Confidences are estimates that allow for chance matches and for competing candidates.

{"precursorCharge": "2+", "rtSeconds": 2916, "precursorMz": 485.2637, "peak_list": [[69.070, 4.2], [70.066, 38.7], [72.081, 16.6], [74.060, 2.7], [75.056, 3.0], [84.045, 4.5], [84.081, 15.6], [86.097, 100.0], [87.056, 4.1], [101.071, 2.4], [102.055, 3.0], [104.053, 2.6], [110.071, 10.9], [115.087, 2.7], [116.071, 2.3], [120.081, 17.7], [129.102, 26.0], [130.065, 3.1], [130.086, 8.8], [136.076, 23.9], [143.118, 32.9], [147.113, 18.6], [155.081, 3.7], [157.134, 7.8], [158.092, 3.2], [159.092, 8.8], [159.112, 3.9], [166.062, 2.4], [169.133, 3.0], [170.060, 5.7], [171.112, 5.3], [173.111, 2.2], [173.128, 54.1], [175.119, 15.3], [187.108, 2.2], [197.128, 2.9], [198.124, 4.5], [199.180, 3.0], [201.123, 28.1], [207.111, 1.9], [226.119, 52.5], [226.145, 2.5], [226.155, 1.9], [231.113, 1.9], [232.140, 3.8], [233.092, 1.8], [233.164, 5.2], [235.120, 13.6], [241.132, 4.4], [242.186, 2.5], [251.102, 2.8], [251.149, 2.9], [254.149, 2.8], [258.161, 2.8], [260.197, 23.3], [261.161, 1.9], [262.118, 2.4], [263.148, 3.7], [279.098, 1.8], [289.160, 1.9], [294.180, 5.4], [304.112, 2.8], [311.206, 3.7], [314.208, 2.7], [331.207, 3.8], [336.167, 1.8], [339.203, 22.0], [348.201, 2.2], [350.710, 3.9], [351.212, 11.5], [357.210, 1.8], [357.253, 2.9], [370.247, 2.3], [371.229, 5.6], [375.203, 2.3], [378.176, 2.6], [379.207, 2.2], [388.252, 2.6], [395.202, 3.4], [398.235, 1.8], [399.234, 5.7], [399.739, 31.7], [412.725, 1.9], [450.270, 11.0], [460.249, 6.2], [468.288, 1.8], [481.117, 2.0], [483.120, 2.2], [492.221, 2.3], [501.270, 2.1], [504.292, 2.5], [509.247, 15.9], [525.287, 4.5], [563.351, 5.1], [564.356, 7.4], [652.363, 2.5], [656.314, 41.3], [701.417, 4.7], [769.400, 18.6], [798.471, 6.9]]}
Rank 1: SLIFNYGR
Probability correct: 0.99
Modified residues: none
Elemental formula: C45H68N12O12
Precursor mass error: +5.0 ppm
Share of listed intensity explained: 38%
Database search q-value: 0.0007
Neutral mass: 968.513 Da
Residues the ladder does not order: S1-L2
Peak labels: 175.119 -> y1+, 232.140 -> y2+, 395.202 -> y3+, 509.247 -> y4+, 656.314 -> y5+, 769.400 -> y6+, 201.123 -> b2+, 314.208 -> b3+, 158.092 -> y1-NH3+, 378.176 -> y3-NH3+, 492.221 -> y4-NH3+, 173.128 -> a2+, 375.203 -> int IFN, 86.097 -> imm. L/I, 87.056 -> imm. N, 120.081 -> imm. F, 136.076 -> imm. Y

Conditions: Sample source (organism): Maribacter sp. MAR_2009_72. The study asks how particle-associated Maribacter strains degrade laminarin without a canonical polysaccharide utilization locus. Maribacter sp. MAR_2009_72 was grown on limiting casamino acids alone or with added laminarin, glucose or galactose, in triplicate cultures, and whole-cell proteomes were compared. The sample: strain: MAR_2009_72 (DSM 29384); material: cells; medium: HaHa_100V with 0.3 g/L casamino acids; treatment: galactose; dose: 2 g/L; time: harvest at OD600 0.25. The proteins underwent trypsin digestion. Fragmentation: HCD; instrument: Q Exactive HF.